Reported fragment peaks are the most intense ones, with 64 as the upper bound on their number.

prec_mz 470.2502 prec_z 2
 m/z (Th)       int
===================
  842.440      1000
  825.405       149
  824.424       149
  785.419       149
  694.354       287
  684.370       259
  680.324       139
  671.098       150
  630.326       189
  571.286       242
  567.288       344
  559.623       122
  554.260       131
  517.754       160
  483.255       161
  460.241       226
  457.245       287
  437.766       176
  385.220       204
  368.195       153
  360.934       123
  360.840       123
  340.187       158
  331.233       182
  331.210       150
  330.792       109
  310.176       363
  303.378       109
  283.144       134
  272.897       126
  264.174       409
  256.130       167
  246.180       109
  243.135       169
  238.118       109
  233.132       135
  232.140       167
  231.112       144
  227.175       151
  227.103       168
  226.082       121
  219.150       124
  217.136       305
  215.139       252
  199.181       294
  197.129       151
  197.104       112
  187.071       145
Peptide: PGTINFYK
Est. probability: 0.99
PTMs: none; Calculated mass: 938.4862 Da; Error: -0.3 ppm; Matched intensity: 35%; Bonds covered: 6 of 7; Source protein: Outer membrane protein assembly factor BamA (CT0266, Q8KFQ6); Neutral mass: 938.486 Da
Fragment ions: 238.118 [b3-H2O], 256.130 [b3], 310.176 [y2], 457.245 [y3], 483.255 [b5], 554.260 [y4-NH3], 571.286 [y4], 630.326 [b6], 684.370 [y5], 785.419 [y6], 824.424 [y7-H2O], 825.405 [y7-NH3], 842.440 [y7]

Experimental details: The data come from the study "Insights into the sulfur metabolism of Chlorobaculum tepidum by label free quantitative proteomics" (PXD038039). The sample was prepared from Chlorobaculum tepidum TLS. The sample: material: whole cell lysate; time: 40 hours post incubation. Cleavage enzyme: trypsin. How were the ions fragmented? By HCD.